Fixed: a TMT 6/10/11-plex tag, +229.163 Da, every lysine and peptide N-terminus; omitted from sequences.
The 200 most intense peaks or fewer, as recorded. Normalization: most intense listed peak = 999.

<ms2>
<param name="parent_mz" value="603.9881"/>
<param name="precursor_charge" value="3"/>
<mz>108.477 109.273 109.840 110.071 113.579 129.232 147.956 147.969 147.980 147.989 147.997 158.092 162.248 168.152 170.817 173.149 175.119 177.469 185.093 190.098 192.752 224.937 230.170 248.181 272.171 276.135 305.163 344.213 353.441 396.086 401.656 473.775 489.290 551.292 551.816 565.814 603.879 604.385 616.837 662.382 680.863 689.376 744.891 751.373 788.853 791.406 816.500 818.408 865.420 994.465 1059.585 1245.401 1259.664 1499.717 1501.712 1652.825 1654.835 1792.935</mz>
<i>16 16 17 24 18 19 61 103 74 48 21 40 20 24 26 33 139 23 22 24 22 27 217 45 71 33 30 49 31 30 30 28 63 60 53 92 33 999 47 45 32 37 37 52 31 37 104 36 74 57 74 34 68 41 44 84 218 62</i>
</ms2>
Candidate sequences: {"NKDENAETQFR": 0.99}
PTMs: only the fixed ones; Calculated mass: 1808.9423 Da; Mass error: +0.1 ppm; Intensity explained: 29%; Taxon: Canis lupus; Neutral mass: 1808.942 Da
Identified fragments:
* 175.119 = y1
* 551.292 = y4
* 751.373 = y6
* 865.420 = y7
* 994.465 = y8
* 344.213 = b1
* 816.500 = b3
* 1059.585 = b5
* 565.814 = b6++
* 1259.664 = b7
* 680.863 = b8++
* 744.891 = b9++
* 158.092 = y1-NH3
* 305.163 = y2-NH3
* 230.170 = whole tag

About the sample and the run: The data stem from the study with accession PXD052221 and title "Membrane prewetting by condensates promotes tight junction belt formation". The sample originates from Canis lupus familiaris. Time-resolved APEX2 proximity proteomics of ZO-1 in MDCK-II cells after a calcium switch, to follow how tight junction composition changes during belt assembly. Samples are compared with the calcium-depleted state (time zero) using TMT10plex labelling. Experimental condition: strain: MDCK-II. Proteins were subjected to digestion with trypsin. Spectra were acquired on Orbitrap Fusion Lumos.